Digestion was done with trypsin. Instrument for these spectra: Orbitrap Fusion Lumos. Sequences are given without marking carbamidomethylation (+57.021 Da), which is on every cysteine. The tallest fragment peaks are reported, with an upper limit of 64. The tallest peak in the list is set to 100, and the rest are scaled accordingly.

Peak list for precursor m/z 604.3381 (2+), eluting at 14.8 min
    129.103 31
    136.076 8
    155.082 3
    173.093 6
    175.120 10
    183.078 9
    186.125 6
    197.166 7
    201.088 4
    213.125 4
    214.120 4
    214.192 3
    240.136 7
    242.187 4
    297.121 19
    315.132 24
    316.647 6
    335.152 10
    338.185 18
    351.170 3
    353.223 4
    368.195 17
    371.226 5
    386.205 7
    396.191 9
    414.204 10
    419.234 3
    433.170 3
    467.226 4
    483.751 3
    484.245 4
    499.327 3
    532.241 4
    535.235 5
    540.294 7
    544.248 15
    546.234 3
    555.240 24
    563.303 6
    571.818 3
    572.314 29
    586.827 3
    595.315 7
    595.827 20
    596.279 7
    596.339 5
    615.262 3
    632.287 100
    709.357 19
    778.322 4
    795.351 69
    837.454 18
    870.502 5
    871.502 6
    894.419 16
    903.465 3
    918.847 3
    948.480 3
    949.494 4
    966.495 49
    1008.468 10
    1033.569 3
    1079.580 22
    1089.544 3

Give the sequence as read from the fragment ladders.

Precursor neutral mass is 1206.662 Da (m/z 604.3381, charge state 2+).

y series, C-terminal residue first, counted from water plus a proton (19.018):
y1 175.120: +156.102 = R
y2 338.185: +163.065 = Y
y3 467.226: +129.041 = E
y5 709.357: +242.131 = a gap that could be E + L/I, or K + N
y6 837.454: +128.097 = K
y7 966.495: +129.041 = E
y8 1079.580: +113.085 = L/I
Between the last y ion and the whole peptide (MH+): 128.09 = K

b series from the N-terminal end, starting value H+ (1.007):
b2 242.187: +241.180 = a gap that could be K + L/I
b3 371.226: +129.039 = E
b4 499.327: +128.101 = K
b 870.502: +371.175 = a gap, left open
b 1033.569: +163.067 = Y
From the last b ion to the whole peptide (MH+, less water): 156.09 = R

Putting the steps together: KLEK{242.131}EYR. This is not a full sequence. Mass does not tell L from I, so L stands for either.

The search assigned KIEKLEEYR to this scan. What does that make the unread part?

LE weighs 242.127, for the gap of 242.131.
The peptide's calculated mass is 1206.661 Da.

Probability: 0.99
What each peak is: {"y7": 966.495, "y8": 1079.580, "p-NH3^2+": 595.827, "y5": 709.357, "y2": 338.185, "y6": 837.454, "y1": 175.120, "immonium Y": 136.076, "y8^2+": 540.294, "b7 iso1": 871.502, "b7": 870.502, "b3": 371.226, "b3-H2O": 353.223, "b2": 242.187, "y3": 467.226, "b4": 499.327, "y7-H2O": 948.480, "a2": 214.192, "y6^2+": 419.234, "y7^2+": 483.751, "b8": 1033.569}
Looks chimeric with: EANVYPAECR, charge 2, m/z 604.77; its peaks: b2 201.088, b3 315.132, y2 335.152, b4 414.204, y4 535.235, y5 632.287, y6 795.351, y7 894.419, y8 1008.468